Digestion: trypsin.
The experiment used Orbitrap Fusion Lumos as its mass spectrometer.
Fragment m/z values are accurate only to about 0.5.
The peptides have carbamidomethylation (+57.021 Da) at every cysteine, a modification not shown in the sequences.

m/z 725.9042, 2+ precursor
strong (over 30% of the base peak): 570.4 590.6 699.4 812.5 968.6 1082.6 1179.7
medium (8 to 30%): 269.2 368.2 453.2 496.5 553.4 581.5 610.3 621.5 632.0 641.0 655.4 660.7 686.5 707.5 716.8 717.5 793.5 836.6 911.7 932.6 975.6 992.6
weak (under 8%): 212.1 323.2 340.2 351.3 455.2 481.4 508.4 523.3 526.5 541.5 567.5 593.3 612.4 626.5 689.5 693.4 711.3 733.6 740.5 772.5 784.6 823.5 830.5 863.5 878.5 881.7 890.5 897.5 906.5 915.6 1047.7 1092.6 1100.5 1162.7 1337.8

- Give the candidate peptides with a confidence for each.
  IGTPNGVLEPGQLR (prob. 99%)

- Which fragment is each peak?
  351.3 b(4)-H2O+, 523.3 b(6)-NH3+, 553.4 y(5)-NH3+, 570.4 y(5)+, 581.5 y(11)-H2O++, 590.6 y(11)++, 621.5 b(7)-H2O+, 632.0 y(12)-H2O++, 641.0 y(12)++, 660.7 y(13)-H2O++, 699.4 y(6)+, 716.8 precursor-H2O++, 812.5 y(7)+, 863.5 b(9)-H2O+, 911.7 y(8)+, 968.6 y(9)+, 1082.6 y(10)+, 1162.7 y(11)-NH3+, 1179.7 y(11)+, 1337.8 y(13)+